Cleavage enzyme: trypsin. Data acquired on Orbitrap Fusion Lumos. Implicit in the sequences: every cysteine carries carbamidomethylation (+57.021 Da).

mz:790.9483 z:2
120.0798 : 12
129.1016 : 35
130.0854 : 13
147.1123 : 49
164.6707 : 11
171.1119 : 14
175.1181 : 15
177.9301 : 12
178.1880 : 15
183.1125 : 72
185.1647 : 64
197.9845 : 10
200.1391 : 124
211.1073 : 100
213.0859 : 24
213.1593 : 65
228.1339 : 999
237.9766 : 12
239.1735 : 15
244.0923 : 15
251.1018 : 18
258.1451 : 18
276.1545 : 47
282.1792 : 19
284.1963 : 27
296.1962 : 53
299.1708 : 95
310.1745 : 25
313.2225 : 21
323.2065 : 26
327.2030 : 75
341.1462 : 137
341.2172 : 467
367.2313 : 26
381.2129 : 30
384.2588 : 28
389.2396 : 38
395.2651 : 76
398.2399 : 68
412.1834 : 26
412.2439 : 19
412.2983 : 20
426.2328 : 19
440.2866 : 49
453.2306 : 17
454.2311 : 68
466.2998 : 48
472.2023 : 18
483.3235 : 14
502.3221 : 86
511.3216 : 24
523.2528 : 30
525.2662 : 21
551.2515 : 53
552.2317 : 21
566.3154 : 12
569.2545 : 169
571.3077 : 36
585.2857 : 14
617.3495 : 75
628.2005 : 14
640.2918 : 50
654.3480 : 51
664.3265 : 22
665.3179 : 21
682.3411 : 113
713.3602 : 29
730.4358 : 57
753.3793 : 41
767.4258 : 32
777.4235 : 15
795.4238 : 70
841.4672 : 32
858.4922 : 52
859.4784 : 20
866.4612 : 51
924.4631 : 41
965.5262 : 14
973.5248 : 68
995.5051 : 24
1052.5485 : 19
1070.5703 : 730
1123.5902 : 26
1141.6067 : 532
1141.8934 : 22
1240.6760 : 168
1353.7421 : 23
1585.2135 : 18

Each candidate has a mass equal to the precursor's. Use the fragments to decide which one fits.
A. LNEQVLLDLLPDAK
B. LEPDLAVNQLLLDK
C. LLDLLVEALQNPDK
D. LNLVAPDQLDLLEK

Best fit: D

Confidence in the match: 0.99
Explained peaks:
m/z 129.1016: y1-H2O
m/z 130.0854: y1-NH3
m/z 147.1123: y1
m/z 171.1119: internal VA
m/z 185.1647: internal LV-CO
m/z 200.1391: a2
m/z 211.1073: b2-NH3
m/z 213.0859: internal PD
m/z 213.1593: internal LV
m/z 228.1339: b2
m/z 244.0923: internal DQ
m/z 258.1451: y2-H2O
m/z 276.1545: y2
m/z 284.1963: internal LVA
m/z 313.2225: a3
m/z 323.2065: b3-H2O
m/z 327.2030: internal NLV
m/z 341.1462: internal PDQ
m/z 341.2172: b3
m/z 389.2396: y3
m/z 398.2399: internal NLVA
m/z 412.1834: internal APDQ
m/z 440.2866: b4
m/z 454.2311: internal PDQL
m/z 472.2023: internal DQLD
m/z 502.3221: y4
m/z 511.3216: b5
m/z 569.2545: internal PDQLD
m/z 571.3077: y10++
m/z 617.3495: y5
m/z 682.3411: internal PDQLDL
m/z 730.4358: y6
m/z 841.4672: y7-NH3
m/z 858.4922: y7
m/z 973.5248: y8
m/z 1070.5703: y9
m/z 1123.5902: y10-H2O
m/z 1141.6067: y10
m/z 1240.6760: y11